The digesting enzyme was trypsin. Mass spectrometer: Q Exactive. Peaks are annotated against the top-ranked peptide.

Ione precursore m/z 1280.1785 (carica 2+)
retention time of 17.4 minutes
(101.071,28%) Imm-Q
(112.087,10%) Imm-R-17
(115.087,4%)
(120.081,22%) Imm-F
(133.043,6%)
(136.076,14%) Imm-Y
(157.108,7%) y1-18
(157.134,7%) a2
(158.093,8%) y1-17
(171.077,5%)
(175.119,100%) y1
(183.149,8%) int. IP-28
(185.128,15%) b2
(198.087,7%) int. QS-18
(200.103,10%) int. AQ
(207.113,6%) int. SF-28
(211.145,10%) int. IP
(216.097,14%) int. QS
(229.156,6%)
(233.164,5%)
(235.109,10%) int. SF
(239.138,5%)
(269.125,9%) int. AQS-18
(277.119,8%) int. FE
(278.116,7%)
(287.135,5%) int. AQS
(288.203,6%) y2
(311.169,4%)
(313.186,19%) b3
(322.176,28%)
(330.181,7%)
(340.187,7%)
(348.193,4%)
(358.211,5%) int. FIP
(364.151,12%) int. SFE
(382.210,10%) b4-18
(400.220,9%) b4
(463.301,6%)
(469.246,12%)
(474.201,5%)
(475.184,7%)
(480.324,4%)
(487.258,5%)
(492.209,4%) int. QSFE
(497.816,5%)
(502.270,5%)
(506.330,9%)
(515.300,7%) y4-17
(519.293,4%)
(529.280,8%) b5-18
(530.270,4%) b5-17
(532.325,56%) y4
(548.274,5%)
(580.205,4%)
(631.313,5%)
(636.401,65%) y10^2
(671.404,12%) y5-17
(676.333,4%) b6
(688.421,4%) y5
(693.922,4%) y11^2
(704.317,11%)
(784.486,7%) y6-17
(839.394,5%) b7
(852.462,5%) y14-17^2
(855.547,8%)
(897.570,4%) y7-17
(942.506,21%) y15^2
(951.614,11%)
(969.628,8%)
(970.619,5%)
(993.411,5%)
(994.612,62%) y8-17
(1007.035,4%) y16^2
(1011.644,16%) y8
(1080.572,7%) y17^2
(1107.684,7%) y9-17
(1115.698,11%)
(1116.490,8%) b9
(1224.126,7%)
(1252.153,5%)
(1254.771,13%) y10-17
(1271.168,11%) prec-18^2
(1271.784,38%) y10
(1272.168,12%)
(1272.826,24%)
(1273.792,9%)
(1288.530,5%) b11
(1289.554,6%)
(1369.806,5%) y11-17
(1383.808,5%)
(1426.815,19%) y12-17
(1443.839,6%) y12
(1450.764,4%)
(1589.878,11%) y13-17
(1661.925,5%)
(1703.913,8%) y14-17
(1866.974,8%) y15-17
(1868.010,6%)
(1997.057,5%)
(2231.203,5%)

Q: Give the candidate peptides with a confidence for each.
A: LAQSFEYNYGDFIPILRPFLR
Chance of being right: 0.99

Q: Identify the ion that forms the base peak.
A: At m/z 175.119: y1, corresponding to the last residue (R), charge 1+.